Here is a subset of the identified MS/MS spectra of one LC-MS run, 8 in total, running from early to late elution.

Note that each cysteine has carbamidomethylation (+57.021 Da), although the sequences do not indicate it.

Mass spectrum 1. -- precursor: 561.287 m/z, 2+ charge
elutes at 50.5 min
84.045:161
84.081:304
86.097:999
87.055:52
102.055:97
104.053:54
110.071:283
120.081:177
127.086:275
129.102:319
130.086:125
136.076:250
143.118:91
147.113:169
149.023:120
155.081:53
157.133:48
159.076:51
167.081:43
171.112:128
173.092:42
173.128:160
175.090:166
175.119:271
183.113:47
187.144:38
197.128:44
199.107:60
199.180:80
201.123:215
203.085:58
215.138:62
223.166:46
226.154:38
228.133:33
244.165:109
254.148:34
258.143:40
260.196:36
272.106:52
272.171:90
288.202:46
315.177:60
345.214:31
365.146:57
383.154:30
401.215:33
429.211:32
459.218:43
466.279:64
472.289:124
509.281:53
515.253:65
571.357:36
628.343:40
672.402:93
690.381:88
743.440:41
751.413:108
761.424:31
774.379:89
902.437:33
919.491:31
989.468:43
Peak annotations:
ion	m/z
y1	147.113
y2	244.165
y3	345.214
y6	690.381
y7	761.424
y9	919.491
b2	203.085
y1-H2O	129.102
y1-NH3	130.086
y2-H2O	226.154
b3-H2O	272.106
a2	175.090
immonium K-NH3	84.081
immonium M	104.053
immonium F	120.081
Best match: AMSAAPTFTPK
Posterior probability: 0.99
Share of listed intensity explained: 26%
Backbone bonds with an ion: 6 of 10
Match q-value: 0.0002
Measured neutral mass: 1120.559 Da
Stretches of unproven order: A1-M2, S3-A4, P6-F8

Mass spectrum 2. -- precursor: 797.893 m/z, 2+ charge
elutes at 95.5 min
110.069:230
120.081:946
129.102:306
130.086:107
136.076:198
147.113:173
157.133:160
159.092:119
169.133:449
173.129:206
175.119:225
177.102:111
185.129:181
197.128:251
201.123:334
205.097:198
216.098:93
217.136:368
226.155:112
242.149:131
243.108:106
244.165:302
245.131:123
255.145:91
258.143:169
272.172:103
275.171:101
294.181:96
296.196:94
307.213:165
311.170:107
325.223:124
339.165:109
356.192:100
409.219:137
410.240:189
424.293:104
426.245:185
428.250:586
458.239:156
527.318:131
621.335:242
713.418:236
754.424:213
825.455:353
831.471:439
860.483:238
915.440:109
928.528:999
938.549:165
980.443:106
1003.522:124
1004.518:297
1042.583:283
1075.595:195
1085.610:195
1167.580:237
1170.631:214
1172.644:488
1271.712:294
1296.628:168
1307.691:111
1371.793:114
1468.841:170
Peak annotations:
ion	m/z
y1	147.113
y2	275.171
b2	185.129
b3	242.149
b4	356.192
y1-H2O	129.102
y1-NH3	130.086
y2-NH3	258.143
y8-CH4SO	915.440
b4-NH3	339.165
a2	157.133
immonium F	120.081
Best match: LAGNFLEDM[Oxidation]EAIQK
Posterior probability: 0.90
Share of listed intensity explained: 18%
Backbone bonds with an ion: 5 of 13
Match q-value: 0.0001
Measured neutral mass: 1593.771 Da
Stretches of unproven order: L1-A2, F5-I12

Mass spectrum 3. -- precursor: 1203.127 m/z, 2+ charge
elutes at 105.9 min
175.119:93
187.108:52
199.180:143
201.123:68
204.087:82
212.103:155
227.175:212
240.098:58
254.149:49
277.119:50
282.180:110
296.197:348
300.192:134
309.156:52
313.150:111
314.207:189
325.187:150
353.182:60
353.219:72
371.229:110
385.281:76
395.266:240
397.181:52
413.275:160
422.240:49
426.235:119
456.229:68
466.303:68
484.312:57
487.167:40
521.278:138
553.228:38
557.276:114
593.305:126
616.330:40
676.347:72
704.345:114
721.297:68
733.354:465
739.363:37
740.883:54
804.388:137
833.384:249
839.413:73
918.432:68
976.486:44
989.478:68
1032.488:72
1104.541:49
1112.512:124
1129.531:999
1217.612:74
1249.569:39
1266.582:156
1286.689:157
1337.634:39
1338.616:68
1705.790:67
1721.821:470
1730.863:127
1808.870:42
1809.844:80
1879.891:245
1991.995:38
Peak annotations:
ion	m/z
y4	521.278
y6	733.354
y7	804.388
y8	918.432
y9	1032.488
y10	1129.531
y11	1266.582
y12	1337.634
y16	1721.821
y17	1808.870
y18	1879.891
b2	227.175
b3	314.207
b4	413.275
y10-NH3	1112.512
y11-NH3	1249.569
b3-H2O	296.197
b4-H2O	395.266
a2	199.180
a4	385.281
internal SV	187.108
internal LS	201.123
internal PN	212.103
internal LSV-H2O	282.180
internal LSV	300.192
internal SVIA	371.229
internal PNNA	397.181
internal PSSIAH	593.305
Best match: ILSVIASPSSIAHPNNAPDCTLK
Posterior probability: 0.99
Share of listed intensity explained: 65%
Backbone bonds with an ion: 14 of 22
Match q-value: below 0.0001
Protein's organism: Schistosoma mansoni
Measured neutral mass: 2404.239 Da
Stretches of unproven order: P8-I11, P18-D19, C20-K23

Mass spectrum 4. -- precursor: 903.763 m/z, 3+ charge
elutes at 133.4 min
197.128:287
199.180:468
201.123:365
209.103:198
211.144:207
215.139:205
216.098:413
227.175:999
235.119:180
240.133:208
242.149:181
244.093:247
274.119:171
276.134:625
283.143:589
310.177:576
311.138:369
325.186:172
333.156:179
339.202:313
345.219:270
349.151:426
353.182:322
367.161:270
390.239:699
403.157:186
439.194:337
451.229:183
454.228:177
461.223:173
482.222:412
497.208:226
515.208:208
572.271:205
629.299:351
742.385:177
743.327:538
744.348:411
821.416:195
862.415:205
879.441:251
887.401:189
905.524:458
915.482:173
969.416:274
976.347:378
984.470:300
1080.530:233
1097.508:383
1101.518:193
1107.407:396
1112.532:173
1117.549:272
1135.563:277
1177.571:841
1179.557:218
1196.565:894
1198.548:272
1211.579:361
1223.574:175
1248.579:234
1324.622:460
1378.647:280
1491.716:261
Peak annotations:
ion	m/z
y2	310.177
y4	572.271
y6	743.327
y10	1196.565
y12	1324.622
b2	274.119
b9	1101.518
b10	1248.579
b15²⁺	862.415
Best match: WSNEKVDELFHGAPIQDGNFDYK
Posterior probability: 0.90
Share of listed intensity explained: 17%
Backbone bonds with an ion: 9 of 22
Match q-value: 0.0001
Protein's organism: Schistosoma mansoni
Measured neutral mass: 2708.267 Da
Stretches of unproven order: W1-S2, N3-L9, G12-A13, P14-I15, Q16-D17, G18-N19, F20-D21, Y22-K23

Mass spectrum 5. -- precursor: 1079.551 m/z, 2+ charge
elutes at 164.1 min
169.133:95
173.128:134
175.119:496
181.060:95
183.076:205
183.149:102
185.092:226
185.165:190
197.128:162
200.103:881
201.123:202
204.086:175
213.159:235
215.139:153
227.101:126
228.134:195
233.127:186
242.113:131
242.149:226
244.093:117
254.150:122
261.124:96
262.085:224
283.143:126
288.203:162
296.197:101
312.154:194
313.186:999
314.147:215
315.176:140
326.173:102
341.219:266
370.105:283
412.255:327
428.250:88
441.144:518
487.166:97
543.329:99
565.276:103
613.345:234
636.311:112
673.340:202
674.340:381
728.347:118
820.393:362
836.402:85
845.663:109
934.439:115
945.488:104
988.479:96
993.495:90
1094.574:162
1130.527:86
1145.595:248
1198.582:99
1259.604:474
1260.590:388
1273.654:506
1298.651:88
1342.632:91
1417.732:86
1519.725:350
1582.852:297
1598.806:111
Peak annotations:
ion	m/z
y4	565.276
y5	636.311
y7	820.393
y8	934.439
y11	1259.604
y13	1519.725
b2	200.103
b3	313.186
b4	412.255
y2-NH3	261.124
b2-NH3	183.076
b13-H2O	1417.732
internal QIV	341.219
Best match: AQIVINPYPLDNPSAWTMK
Posterior probability: 0.99
Share of listed intensity explained: 32%
Backbone bonds with an ion: 9 of 18
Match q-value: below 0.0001
Protein's organism: Schistosoma mansoni
Measured neutral mass: 2157.087 Da
Stretches of unproven order: A1-Q2, I5-N6, P7-Y8, P9-D11, P13-S14, W16-K19

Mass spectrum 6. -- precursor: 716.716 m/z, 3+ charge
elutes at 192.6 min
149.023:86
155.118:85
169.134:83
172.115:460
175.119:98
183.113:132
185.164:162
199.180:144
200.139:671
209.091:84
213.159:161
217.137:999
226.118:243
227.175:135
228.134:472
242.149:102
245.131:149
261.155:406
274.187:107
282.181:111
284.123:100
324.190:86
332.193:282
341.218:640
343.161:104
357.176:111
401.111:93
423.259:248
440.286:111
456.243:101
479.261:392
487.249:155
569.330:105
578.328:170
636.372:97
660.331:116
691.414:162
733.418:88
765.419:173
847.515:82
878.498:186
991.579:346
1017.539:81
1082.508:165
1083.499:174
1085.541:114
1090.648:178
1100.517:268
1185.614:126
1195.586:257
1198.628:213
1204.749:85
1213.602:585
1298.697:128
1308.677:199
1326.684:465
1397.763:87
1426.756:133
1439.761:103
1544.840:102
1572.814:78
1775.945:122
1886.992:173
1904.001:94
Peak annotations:
ion	m/z
y2	261.155
y3	332.193
y4	479.261
y5	578.328
y6	691.414
y15	1775.945
y16	1904.001
b2	245.131
y11-H2O²⁺	636.372
y16-NH3	1886.992
a2	217.137
Best match: MLQEDELRDTLLLVFANK
Posterior probability: 0.90
Share of listed intensity explained: 24%
Backbone bonds with an ion: 7 of 17
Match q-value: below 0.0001
Protein's organism: Schistosoma mansoni
Measured neutral mass: 2147.126 Da
Stretches of unproven order: M1-L2, E4-L12, N17-K18

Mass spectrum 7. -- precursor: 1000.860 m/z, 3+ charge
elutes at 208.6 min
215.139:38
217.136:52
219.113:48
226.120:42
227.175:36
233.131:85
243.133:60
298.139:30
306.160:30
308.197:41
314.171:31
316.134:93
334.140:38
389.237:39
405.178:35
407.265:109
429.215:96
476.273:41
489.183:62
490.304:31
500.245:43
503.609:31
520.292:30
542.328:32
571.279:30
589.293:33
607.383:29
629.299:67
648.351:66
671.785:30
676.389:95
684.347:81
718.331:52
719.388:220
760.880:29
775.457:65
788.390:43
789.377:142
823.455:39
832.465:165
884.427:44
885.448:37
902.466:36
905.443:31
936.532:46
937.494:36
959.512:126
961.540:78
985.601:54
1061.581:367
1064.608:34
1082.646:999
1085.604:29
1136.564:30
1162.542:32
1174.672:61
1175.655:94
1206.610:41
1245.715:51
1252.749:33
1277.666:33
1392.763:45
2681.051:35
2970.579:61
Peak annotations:
ion	m/z
y2	306.160
y4	520.292
y5	648.351
y6	719.388
y7	832.465
y9	1061.581
y10	1174.672
y11	1245.715
y12	1392.763
b17-NH3²⁺	905.443
Best match: VKNPYLASYGVSEAEFAITQLAQTIMR
Posterior probability: 0.90
Share of listed intensity explained: 22%
Backbone bonds with an ion: 9 of 26
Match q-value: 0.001
Measured neutral mass: 2999.558 Da
Stretches of unproven order: V1-E15, T19-Q20, T24-I25, M26-R27

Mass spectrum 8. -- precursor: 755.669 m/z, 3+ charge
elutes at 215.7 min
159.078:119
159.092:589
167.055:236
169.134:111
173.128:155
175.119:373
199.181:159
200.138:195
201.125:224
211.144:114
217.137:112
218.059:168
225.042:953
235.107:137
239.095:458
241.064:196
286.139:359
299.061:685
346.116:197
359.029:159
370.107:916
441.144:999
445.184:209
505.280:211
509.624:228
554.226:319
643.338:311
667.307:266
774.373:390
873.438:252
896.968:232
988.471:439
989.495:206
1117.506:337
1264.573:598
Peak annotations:
ion	m/z
y1	175.119
y5	643.338
y6	774.373
y7	873.438
y8	988.471
y9	1117.506
y10	1264.573
b3	286.139
immonium W	159.092
Best match: DGLIDDWDAFEDVMSHMLR
Posterior probability: 0.90
Share of listed intensity explained: 31%
Backbone bonds with an ion: 8 of 18
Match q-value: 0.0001
Protein's organism: Schistosoma mansoni
Measured neutral mass: 2263.985 Da
Stretches of unproven order: D1-L3, I4-A9, S15-L18

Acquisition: Material from Schistosoma mansoni was analysed. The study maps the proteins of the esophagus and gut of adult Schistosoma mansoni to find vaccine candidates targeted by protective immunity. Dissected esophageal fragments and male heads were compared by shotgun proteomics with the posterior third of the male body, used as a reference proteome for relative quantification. Digested with trypsin.